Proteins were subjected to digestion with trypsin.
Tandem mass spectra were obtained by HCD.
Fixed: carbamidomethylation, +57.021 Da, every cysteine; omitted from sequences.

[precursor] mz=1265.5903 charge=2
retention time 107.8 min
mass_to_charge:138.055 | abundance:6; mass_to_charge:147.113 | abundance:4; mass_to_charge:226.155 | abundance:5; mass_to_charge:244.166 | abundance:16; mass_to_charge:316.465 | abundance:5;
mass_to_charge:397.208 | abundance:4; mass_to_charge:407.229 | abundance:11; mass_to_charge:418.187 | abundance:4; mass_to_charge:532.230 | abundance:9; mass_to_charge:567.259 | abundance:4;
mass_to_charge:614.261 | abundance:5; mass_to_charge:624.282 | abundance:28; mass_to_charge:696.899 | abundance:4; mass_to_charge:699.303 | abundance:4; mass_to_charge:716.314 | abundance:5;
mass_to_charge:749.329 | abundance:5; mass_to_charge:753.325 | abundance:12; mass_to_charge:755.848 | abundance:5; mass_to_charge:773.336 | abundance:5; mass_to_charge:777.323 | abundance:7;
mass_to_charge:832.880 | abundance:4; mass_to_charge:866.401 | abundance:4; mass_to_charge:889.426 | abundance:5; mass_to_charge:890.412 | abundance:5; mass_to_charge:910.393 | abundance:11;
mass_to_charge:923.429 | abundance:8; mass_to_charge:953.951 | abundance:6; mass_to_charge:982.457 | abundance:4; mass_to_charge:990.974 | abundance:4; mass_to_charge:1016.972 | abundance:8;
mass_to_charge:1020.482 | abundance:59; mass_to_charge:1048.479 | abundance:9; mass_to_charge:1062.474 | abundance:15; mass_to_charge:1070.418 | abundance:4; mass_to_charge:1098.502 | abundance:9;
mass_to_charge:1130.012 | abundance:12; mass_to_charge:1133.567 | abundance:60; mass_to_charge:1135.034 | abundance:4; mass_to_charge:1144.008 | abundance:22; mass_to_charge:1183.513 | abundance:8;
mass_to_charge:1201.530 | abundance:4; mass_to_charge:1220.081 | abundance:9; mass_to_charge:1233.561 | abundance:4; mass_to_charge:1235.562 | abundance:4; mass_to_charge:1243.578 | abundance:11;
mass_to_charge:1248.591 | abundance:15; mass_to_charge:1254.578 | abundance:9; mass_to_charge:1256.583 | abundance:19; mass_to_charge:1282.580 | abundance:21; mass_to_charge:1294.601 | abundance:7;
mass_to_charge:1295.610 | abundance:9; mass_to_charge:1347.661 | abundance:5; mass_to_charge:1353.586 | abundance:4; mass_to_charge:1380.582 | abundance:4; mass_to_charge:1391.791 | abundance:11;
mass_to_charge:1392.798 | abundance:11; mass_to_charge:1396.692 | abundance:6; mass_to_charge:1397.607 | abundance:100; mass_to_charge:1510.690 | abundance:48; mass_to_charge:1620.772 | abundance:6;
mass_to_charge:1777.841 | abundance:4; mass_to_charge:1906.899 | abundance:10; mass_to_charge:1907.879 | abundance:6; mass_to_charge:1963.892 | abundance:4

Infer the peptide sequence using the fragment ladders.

Precursor m/z = 1265.5903, charge = 2+, neutral mass = 2529.166 Da.

y ladder (C-terminus first), start = water + proton (19.018):
y1 147.113: +128.095 = K
y2 244.166: +97.053 = P
y3 407.229: +163.063 = Y
y4 567.259: +160.030 = C(+57.02)
y5 624.282: +57.023 = G
y6 753.325: +129.043 = E
y7 866.401: +113.076 = L/I
y8 923.429: +57.028 = G
y9 1020.482: +97.053 = P
y10 1133.567: +113.085 = L/I
y11 1248.591: +115.024 = D
y12 1347.661: +99.070 = V
y14 1620.772: +273.111 = possibly C(+57.02) + L/I, or S + W (order not shown)
MH+ minus the last y ion: 909.40 = an unassigned stretch

Reading from the N-terminal end, the b series starts at a proton (1.007):
b(n) 418.187: +417.180 = an unassigned stretch
b(n) 532.230: +114.043 = N
b(n) 716.314: +184.084 = possibly P + S (order not shown)
b(n) 773.336: +57.022 = G
b(n) 910.393: +137.057 = H
b(n) 1070.418: +160.025 = C(+57.02)
b(n) 1183.513: +113.095 = L/I
b(n) 1282.580: +99.067 = V
b(n) 1397.607: +115.027 = D
b(n) 1510.690: +113.083 = L/I
b(n) 1777.841: +267.151 = an unassigned stretch
b(n) 1906.899: +129.058 = E

These singly charged ions give only part of the sequence: [gap 417.180]N[gap 184.084]GHCLVDLPGLEGCYPK. Any L could be I.

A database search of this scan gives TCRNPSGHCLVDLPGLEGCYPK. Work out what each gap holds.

417.180 Da is TC(cam)R, whose residues add up to 417.179.
184.084 Da is PS, whose residues add up to 184.085.
Whole peptide: calculated 2529.156 Da, measured 2529.166.

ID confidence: very strong, 99%
Explained peaks:
  147.113 y1
  226.155 y2-H2O
  244.166 y2
  397.208 PGLE internal
  407.229 y3
  418.187 b3
  532.230 b4
  567.259 y4
  614.261 PGLEGC internal
  624.282 y5
  699.303 b12++
  716.314 b6
  753.325 y6
  755.848 b13++
  773.336 b7
  832.880 b15++
  866.401 y7
  889.426 b16++
  910.393 b8
  923.429 y8
  953.951 b17++
  982.457 b18++
  990.974 y18-H2O++
  1020.482 y9
  1048.479 y19-NH3++
  1062.474 b19++
  1070.418 b9
  1133.567 y10
  1144.008 b20++
  1183.513 b10
  1248.591 y11
  1254.578 a11
  1256.583 precursor-H2O++
  1282.580 b11
  1347.661 y12
  1380.582 b12-NH3
  1397.607 b12
  1510.690 b13
  1620.772 y14
  1777.841 b16
  1906.899 b17